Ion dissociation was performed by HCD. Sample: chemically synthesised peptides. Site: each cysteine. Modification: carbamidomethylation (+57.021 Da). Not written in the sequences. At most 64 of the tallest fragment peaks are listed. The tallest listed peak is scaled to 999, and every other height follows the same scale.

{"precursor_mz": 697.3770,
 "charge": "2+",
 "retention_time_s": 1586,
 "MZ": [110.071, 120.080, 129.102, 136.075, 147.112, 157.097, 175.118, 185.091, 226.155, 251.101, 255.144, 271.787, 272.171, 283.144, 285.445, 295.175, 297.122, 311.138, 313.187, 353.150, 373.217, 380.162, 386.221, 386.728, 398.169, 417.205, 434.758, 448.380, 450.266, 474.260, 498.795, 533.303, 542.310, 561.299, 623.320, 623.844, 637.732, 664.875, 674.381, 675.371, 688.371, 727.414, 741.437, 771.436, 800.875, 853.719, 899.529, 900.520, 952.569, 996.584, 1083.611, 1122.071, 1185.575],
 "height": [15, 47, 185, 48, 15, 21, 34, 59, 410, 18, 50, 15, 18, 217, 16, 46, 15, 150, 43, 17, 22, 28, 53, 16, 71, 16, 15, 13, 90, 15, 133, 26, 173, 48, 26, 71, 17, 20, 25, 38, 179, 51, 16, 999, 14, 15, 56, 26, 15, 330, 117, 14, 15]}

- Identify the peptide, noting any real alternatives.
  {"FYSPKPLSTTPR": 0.99}

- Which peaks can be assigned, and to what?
  120.080	imm(F)
136.075	imm(Y)
157.097	int. SP-CO
175.118	y1
185.091	int. SP
226.155	int. PK
251.101	int. YS
255.144	y2-NH3
272.171	y2
283.144	a2
295.175	int. SPK-H2O
311.138	b2
313.187	int. SPK
373.217	y3
380.162	b3-H2O
386.221	y7 2+
398.169	b3
450.266	y8 2+
474.260	y4
498.795	y9 2+
533.303	y10-H2O 2+
542.310	y10 2+
561.299	y5
623.320	b5
623.844	y11 2+
674.381	y6
688.371	p-H2O 2+
771.436	y7
899.529	y8
996.584	y9
1083.611	y10

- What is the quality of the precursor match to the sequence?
  Calculated m/z 697.3774 implies an error of -0.5 ppm.